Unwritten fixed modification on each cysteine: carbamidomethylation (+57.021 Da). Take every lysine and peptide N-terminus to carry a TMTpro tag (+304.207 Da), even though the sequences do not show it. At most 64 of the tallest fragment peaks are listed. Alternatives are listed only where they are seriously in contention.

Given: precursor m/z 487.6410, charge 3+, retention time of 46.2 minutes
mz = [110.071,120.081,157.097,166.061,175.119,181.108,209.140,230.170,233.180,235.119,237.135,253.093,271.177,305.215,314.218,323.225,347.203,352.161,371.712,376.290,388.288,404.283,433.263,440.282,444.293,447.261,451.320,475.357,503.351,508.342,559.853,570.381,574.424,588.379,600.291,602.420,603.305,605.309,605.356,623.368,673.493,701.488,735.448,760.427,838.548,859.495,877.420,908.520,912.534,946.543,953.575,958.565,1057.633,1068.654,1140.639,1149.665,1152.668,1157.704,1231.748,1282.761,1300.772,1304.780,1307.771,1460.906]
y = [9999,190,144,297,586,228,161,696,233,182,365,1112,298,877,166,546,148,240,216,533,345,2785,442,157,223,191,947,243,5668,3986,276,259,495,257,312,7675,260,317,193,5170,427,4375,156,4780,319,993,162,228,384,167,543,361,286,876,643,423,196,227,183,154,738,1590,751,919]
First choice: VVVVHDGK, probability 0.99
PTMs: only the fixed ones
Chemical formula: C54[13C]14H115N13[15N]4O17
Monoisotopic mass: 1459.9008 Da
Intensity explained: 80%
Bonds covered: 7 of 7
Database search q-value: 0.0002
Source protein: E3 ubiquitin-protein ligase NHLRC1 (Nhlrc1, Q6IMG5)
Protein's organism: Rattus norvegicus
Observed mass: 1459.901 Da
Order taken from the database: none
Peak labels:
110.071: imm(H)
209.140: int VH-CO
237.135: int VH
253.093: int HD
305.215: tag ion
352.161: int VHD
371.712: y4-H2O 2+
376.290: a1
404.283: b1
451.320: y1
475.357: a2
503.351: b2
508.342: y2
574.424: a3
602.420: b3
605.356: y3-H2O
623.368: y3
673.493: a4
701.488: b4
760.427: y4
838.548: b5
859.495: y5
953.575: b6
958.565: y6
1057.633: y7
1460.906: prec

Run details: The sample was sourced from Rattus norvegicus. Sample details: material: hippocampus; time: young adult (8 weeks old at start); tmt mix: ethanol gavage and water gavage rats; fraction: 8. The protease used was trypsin. Instrument: Q Exactive HF.